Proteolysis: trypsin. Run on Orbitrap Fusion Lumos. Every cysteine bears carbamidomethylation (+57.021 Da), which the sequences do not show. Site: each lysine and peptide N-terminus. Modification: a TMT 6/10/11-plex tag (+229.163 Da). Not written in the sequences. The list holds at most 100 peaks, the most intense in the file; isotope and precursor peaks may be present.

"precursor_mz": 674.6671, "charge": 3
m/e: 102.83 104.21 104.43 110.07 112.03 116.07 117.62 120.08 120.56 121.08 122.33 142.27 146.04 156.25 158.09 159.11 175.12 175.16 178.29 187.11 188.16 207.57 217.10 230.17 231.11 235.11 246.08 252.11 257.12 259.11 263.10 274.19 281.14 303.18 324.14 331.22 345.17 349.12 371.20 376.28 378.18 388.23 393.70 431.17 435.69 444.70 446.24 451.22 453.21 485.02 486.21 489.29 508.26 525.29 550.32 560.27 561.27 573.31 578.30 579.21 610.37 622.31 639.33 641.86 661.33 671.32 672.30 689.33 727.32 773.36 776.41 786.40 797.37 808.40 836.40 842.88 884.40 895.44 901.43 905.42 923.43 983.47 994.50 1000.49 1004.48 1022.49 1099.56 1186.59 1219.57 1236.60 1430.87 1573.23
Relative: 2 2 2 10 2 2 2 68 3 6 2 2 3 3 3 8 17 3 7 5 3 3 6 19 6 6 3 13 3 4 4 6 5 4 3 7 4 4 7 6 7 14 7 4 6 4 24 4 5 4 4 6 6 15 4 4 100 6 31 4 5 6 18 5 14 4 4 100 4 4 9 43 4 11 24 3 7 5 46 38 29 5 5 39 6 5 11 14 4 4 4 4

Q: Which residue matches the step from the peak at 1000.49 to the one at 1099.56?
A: The spacing of 99.07 matches valine (V), whose residue mass is 99.07.

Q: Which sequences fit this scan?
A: TDDQFSVVDFNHNVR
Chance of being right: 0.99
Lower-ranked matches: -

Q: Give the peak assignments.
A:
b(4) 689.33
b(3) 561.27
imm(F) 120.08
y(7) 901.43
y(6) 786.40
y(8) 1000.49
b(6)-H2O 905.42
b(6) 923.43
b(5) 836.40
b(2) 446.24
intact tag 230.17
y(5) 639.33
y(1) 175.12
y(4) 525.29
a(4) 661.33
y(10) 1186.59
y(3) 388.23
internal-NH 252.11
a(5) 808.40
y(9) 1099.56
imm(H) 110.07
internal-SV-CO 159.11
y(3)-NH3 371.20
y(6)^2+ 393.70
b(1) 331.22
y(7)-NH3 884.40
y(2) 274.19
internal-FS 235.11
y(5)-NH3 622.31
imm(F) isotope 121.08
b(7)-H2O 1004.48
y(4)-NH3 508.26
internal-FS-H2O 217.10
a(7) 994.50
a(6) 895.44
internal-SV 187.11
b(7) 1022.49
y(8)-NH3 983.47
b(9) 1236.60
b(4)-NH3 672.30
b(4)-H2O 671.32
y(7)^2+ 451.22
b(9)-NH3 1219.57
internal-DF 263.10
y(1)-NH3 158.09

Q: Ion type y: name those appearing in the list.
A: y1, y2, y3, y4, y5, y6, y7, y8, y9 and y10.

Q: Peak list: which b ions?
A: b1, b2, b3, b4, b5, b6, b7 and b9.

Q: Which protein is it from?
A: Inter-alpha-trypsin inhibitor heavy chain H2 (Itih2, Q61703), residues 342 to 356.